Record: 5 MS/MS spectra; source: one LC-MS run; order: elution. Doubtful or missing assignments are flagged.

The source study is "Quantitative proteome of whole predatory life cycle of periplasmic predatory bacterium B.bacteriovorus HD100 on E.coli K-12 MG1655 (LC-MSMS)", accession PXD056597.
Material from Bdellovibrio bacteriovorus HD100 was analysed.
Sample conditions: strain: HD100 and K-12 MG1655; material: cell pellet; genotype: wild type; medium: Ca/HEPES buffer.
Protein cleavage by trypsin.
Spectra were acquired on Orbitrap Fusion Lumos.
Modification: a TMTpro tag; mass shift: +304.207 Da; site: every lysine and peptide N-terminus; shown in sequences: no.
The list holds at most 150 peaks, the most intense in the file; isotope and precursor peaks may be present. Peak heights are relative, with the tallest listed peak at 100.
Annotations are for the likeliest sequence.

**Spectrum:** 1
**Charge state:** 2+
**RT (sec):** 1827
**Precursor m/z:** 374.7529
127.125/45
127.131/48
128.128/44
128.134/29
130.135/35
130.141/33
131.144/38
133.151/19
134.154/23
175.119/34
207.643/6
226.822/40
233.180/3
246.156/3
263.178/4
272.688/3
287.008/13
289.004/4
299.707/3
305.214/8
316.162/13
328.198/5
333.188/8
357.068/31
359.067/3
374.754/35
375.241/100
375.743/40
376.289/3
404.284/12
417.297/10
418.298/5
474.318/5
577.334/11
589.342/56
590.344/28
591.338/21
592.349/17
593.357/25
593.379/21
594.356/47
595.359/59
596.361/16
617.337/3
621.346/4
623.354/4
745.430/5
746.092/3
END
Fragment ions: nothing assigned
Top hit: unidentified

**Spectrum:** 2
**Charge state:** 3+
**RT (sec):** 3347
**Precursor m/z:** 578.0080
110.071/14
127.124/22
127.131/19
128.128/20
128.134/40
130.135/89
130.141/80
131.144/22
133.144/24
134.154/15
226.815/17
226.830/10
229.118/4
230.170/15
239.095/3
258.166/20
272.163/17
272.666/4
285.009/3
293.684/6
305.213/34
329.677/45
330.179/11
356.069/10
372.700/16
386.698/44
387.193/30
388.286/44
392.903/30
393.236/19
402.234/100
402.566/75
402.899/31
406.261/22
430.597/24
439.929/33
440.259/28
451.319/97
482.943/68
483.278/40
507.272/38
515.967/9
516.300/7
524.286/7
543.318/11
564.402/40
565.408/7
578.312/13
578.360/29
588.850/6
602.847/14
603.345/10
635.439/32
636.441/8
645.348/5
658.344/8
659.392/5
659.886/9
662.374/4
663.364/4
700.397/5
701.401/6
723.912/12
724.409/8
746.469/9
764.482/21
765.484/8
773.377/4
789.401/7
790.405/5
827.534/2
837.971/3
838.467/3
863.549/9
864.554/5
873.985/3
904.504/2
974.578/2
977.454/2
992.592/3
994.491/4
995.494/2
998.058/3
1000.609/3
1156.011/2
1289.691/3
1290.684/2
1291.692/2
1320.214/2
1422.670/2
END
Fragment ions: nothing assigned
Top hit: no confident match

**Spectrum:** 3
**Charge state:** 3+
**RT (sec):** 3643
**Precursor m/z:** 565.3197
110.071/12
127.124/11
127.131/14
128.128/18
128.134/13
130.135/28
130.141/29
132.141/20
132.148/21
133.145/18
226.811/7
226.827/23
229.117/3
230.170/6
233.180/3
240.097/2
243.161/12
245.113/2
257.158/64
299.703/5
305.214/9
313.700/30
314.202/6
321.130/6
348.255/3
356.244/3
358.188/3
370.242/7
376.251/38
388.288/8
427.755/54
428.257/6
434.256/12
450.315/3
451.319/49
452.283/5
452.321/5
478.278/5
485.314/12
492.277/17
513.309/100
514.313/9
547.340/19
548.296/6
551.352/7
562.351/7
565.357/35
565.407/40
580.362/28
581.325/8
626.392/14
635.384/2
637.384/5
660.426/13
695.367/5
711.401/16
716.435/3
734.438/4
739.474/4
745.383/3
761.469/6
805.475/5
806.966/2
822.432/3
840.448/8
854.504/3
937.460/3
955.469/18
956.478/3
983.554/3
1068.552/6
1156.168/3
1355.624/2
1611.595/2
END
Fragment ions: nothing assigned
Top hit: no peptide assigned

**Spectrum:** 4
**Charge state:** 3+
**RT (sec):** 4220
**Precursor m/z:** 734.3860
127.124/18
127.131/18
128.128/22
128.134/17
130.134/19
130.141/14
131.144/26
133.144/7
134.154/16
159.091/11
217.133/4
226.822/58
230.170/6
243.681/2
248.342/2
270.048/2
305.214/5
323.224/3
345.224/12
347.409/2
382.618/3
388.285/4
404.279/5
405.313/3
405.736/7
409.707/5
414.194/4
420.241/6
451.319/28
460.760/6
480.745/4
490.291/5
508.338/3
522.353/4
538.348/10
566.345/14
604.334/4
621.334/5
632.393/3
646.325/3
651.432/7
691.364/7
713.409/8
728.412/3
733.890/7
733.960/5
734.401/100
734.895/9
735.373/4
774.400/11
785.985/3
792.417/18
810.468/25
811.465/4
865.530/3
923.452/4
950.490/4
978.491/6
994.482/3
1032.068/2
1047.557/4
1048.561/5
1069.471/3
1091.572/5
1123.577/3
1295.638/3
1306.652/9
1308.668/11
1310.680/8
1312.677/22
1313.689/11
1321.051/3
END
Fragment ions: nothing assigned
Top hit: none found

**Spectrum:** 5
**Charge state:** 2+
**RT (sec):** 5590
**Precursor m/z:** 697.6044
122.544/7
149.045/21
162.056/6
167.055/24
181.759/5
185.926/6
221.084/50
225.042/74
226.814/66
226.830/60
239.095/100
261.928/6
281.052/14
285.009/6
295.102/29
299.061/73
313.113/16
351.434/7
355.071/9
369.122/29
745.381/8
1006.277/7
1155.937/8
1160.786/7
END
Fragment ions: nothing assigned
Top hit: not identified